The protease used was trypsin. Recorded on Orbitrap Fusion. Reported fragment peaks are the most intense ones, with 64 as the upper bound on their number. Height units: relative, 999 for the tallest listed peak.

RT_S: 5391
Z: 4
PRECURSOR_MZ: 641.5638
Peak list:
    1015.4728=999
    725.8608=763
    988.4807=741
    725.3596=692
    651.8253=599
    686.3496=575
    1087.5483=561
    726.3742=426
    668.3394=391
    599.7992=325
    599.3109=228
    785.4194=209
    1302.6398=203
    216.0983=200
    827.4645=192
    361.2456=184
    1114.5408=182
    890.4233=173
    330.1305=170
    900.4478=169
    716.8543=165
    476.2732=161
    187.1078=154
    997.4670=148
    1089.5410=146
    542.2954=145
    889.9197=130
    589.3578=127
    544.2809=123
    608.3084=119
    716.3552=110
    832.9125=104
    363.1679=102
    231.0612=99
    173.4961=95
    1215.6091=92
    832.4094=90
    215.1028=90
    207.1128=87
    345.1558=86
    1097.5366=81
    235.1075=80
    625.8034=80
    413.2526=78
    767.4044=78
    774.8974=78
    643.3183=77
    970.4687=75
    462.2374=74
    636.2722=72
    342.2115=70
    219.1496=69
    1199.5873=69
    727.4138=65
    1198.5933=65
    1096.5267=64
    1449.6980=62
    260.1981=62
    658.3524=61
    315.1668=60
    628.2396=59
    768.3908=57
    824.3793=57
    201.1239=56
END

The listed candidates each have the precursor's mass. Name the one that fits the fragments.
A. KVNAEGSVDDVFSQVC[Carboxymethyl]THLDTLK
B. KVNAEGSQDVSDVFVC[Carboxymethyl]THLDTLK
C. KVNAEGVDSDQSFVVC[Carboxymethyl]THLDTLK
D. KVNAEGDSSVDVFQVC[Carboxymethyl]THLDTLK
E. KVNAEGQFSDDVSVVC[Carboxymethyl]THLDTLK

A, that is, KVNAEGSVDDVFSQVC[Carboxymethyl]THLDTLK.

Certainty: almost certain, 99%
Peak annotations: b10 at 1015.4728; y12++ isotope at 725.8608; y8 at 988.4807; y12++ at 725.3596; y11++ at 651.8253; b7 at 686.3496; y9 at 1087.5483; b7-H2O at 668.3394; y10-NH3++ at 599.7992; b6 at 599.3109; b8 at 785.4194; y11 at 1302.6398; int. SQ at 216.0983; y7 at 827.4645; y3 at 361.2456; b11 at 1114.5408; y15++ isotope at 890.4233; int. VDD at 330.1305; b9 at 900.4478; y12-H2O++ isotope at 716.8543; y4 at 476.2732; int. SV at 187.1078; b10-H2O at 997.4670; b5 at 542.2954; y15++ at 889.9197; y5 at 589.3578; y9++ at 544.2809; y10++ at 608.3084; y12-H2O++ at 716.3552; y14++ isotope at 832.9125; int. FSQ at 363.1679; int. DD at 231.0612; y10 at 1215.6091; y14++ at 832.4094; int. VD at 215.1028; int. FS-CO at 207.1128; int. FSQ-H2O at 345.1558; b11-H2O isotope at 1097.5366; int. FS at 235.1075; b4 at 413.2526; b8-H2O at 767.4044; y13++ at 774.8974; y8-H2O at 970.4687; int. VFSQ at 462.2374; b3 at 342.2115; b11-H2O at 1096.5267; y12 at 1449.6980; y2 at 260.1981; a7 at 658.3524; int. SQV at 315.1668; b8-NH3 at 768.3908